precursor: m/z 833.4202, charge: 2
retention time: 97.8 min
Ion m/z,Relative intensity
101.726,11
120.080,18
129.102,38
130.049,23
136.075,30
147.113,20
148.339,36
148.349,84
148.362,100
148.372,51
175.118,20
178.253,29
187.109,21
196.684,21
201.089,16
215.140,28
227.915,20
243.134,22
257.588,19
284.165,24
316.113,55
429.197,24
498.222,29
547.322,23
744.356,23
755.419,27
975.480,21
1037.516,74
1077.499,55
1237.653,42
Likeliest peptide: (ac)-SADLSIGNEIKDSFK, 90%
PTMs: acetylation on the N-terminus
Formula: C72H116N18O27
Monoisotopic mass: 1664.8257 Da
Explained intensity: 34%
Order not fixed by the main ion series: S5-I6, G7-F14
Assigned peaks:
1037.516: y9
316.113: b3
1237.653: y11
129.102: y1-18
498.222: b5-18
429.197: b4
130.049: b1
147.113: y1
120.080: immonium F
201.089: b2

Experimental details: Yeast (Saccharomyces cerevisiae) strains expressing HA-tagged Tom40 or a Tom40-18 variant were compared with a pdr5-deletion strain carrying the empty p426-ADH vector, four replicates each. The design likely probes proteins associated with the mitochondrial outer membrane translocase Tom40. Experimental condition: organism: Saccharomyces cerevisiae. The digestion used trypsin. Fragmentation was done with HCD.